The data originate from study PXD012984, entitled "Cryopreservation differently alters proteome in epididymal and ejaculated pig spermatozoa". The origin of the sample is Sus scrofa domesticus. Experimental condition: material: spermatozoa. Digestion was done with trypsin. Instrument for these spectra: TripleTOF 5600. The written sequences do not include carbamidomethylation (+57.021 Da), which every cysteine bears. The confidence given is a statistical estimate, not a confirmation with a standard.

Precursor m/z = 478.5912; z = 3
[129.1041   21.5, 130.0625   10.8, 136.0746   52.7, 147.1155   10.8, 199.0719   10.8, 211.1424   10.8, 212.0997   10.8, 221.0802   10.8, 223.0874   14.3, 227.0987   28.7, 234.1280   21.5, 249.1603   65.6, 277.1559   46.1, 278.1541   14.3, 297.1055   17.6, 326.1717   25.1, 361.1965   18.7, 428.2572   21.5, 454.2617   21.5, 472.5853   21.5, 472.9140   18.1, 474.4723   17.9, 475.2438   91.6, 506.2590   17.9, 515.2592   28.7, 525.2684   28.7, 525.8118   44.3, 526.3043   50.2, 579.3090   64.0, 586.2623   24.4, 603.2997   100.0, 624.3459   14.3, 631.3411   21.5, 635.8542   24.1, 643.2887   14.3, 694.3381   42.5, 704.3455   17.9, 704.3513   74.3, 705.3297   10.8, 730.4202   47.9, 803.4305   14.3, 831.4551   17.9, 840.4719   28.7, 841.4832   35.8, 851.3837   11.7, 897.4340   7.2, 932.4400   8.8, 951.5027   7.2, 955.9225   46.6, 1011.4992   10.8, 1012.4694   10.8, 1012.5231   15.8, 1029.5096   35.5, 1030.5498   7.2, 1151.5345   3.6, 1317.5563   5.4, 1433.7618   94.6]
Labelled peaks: 361.1965 y2 +WR, 475.2438 y3 +N, 603.2997 y4 +Q, 704.3455 y5 +T, 803.4305 y6 +V, 932.4400 y7 +E, 1029.5096 y8 +P, 515.2592 y8²⁺, 579.3090 y9²⁺ +K, 635.8542 y10²⁺ +L, 277.1559 b2 +YL, 631.3411 b5 +KPE, 730.4202 b6 +V, 831.4551 b7 +T, 586.2623 y4-NH3, 1011.4992 y8-H2O, 1012.4694 y8-NH3, 506.2590 y8-H2O²⁺, 249.1603 a2, 472.5853 parent-H2O³⁺, 472.9140 parent-NH3³⁺, 1433.7618 parent, 326.1717 int(PEV), 136.0746 immonium Y
Candidate: YLKPEVTQNWR (99%)
Modified residues: none | Chemical formula: C66H100N18O18 | Theoretical neutral mass: 1432.7463 Da | Error: +3.8 ppm | Intensity explained: 56% | Bond coverage: 9 of 10 | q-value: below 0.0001 | Order taken from the database: W10-R11